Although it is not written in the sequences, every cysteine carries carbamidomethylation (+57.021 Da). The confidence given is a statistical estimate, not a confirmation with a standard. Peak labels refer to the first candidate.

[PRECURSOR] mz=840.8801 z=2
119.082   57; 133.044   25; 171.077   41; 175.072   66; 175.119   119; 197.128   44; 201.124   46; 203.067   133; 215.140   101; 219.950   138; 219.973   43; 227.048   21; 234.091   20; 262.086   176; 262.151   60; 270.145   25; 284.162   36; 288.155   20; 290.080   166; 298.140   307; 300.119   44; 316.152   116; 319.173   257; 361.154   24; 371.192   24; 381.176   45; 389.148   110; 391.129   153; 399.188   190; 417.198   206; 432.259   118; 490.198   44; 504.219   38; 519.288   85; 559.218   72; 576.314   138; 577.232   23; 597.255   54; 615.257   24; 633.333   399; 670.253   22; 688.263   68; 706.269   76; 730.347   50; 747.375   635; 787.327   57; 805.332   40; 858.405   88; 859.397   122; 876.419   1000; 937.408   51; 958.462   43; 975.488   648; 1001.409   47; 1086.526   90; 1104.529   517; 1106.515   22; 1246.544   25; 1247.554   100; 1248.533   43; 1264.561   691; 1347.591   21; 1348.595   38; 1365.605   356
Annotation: immonium C(cam) (133.04); a2 (175.07); y1 (175.12); int. LT-H2O (197.13); int. SL (201.12); b2 (203.07); int. LT (215.14); int. TC-CO (234.09); int. TC (262.09); y2 (262.15); a3 (288.16); int. CE (290.08); b3-H2O (298.14); b3 (316.15); y3 (319.17); int. CEV (389.15); int. TCE (391.13); b4-H2O (399.19); b4 (417.20); y4 (432.26); int. TCEV (490.20); y5 (519.29); b5-H2O (559.22); y6 (576.31); b5 (577.23); y7 (633.33); b6-H2O (688.26); b6 (706.27); y8-NH3 (730.35); y8 (747.38); b7-H2O (787.33); y9-H2O (858.41); y9-NH3 (859.40); y9 (876.42); y10-NH3 (958.46); y10 (975.49); y11-H2O (1086.53); y11 (1104.53); y12-H2O (1246.54); y12 (1264.56); y13-H2O (1347.59); y13-NH3 (1348.60); y13 (1365.61)
Proposed sequence: DSLTCEVENGGSLGSR, very high, 99%
Modified residues: only the fixed ones
Formula: C65H109N21O29S
Theoretical neutral mass: 1679.7421 Da
Cleavages seen: 14 of 15
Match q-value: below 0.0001
Species: Drosophila melanogaster
Order taken from the database: D1-S2

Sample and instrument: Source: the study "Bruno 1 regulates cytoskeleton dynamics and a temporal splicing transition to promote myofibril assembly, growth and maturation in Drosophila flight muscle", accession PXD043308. The sample was sourced from Drosophila melanogaster. Recorded for this sample: material: flight muscle. The protease here was trypsin. Fragmentation: HCD; instrument: Q Exactive HF.